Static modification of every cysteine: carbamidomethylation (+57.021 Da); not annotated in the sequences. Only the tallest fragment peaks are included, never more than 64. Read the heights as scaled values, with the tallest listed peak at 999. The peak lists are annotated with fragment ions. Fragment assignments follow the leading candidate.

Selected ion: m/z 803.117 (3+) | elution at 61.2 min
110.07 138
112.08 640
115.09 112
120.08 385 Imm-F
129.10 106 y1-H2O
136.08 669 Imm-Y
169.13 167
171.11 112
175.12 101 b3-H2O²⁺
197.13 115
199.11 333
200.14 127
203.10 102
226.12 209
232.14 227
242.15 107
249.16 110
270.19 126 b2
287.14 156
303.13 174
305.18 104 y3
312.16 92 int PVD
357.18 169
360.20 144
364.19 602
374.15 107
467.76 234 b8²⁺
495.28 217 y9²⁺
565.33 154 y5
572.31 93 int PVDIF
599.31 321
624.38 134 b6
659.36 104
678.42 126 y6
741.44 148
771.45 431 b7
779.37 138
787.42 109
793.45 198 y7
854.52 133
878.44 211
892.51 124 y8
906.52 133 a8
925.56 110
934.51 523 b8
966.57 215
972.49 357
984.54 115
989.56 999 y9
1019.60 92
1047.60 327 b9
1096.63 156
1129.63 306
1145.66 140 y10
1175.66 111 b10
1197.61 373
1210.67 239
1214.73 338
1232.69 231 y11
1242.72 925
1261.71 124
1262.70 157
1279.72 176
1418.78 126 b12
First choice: LRPGTVFYLQSK(fo)PVDIFLGTK
Estimated confidence: probable, 90%
Modified residues: formylation on K12
Formula: C114H179N27O30
Calculated monoisotopic mass: 2406.3311 Da
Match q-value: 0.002
Observed mass: 2406.329 Da

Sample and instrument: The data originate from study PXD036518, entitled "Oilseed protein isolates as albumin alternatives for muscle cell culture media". Conditions of this sample: organism: Brassica napus; material: rapeseed protein isolate; extract: alkaline extraction, acid precipitation, soluble at pH 7.2, ultrafiltration 3 kDa. The sample was digested using trypsin. Mass spectrometer: Orbitrap Exploris 480. Fragmentation method: HCD.